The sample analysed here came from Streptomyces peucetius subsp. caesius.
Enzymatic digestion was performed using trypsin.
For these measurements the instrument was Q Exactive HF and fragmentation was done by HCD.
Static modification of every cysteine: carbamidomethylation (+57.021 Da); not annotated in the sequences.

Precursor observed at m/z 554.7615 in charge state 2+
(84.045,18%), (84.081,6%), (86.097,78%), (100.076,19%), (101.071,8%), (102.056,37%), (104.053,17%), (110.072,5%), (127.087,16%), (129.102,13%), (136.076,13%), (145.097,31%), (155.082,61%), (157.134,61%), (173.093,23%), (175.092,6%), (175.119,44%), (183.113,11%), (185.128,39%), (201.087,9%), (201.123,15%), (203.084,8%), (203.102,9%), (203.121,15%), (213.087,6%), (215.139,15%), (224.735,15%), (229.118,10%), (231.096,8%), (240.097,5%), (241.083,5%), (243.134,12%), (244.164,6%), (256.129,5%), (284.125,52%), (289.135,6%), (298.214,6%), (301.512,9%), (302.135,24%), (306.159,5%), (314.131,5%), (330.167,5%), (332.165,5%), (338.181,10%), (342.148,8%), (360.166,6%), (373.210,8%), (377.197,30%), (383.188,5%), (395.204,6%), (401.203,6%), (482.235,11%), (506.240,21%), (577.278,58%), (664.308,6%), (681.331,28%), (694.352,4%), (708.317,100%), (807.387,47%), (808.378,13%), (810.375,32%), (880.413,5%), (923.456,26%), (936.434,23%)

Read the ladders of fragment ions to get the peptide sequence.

A neutral mass of 1107.508 Da follows from the precursor at m/z 554.7615 with charge 2+.

We read the y series from the C-terminus, starting from water plus a proton (19.018):
y1 175.119: +156.101 = R
y2 306.159: +131.040 = M
y3 377.197: +71.038 = A
y4 506.240: +129.043 = E
y5 577.278: +71.038 = A
y6 708.317: +131.039 = M
y7 807.387: +99.070 = V
y8 936.434: +129.047 = E
What is left from the last y ion to MH+: 172.08 = possibly A + T

b fragments, read from the N-terminus, starting with one proton (1.007):
b2 173.093: +172.086 = possibly A + T
b3 302.135: +129.042 = E
b4 401.203: +99.068 = V

Partial sequence: [172.086]EVMAEAMR.

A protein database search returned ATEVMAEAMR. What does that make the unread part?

172.086 = AT (calculated 172.085)
Its calculated mass is 1107.505 Da, and the precursor gives 1107.508.

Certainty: 99%
Assignments: y6 (708.32), b2-H2O (155.08), y5 (577.28), b3-H2O (284.13), y7 (807.39), y1 (175.12), E immonium (102.06), a2 (145.10), y3 (377.20), b3 (302.14), y8 (936.43), b2 (173.09), y4 (506.24), E-H2O immonium (84.05), M immonium (104.05), internal EV-CO (201.12), internal EV (229.12), internal TE-CO (203.10), internal AE (201.09), internal MA (203.08), a4 (373.21), internal TE (231.10), b4 (401.20), y2-NH3 (289.14), internal TE-H2O (213.09), internal MA-CO (175.09), y2 (306.16), internal TEV (330.17)
Apparently also in the isolation window: AILEQASGYR, 2+, precursor 554.30. Ions: b2 (185.13), b3 (298.21), y2 (338.18), y3 (395.20), y4 (482.24), y6 (681.33), y7 (810.38), y8 (923.46)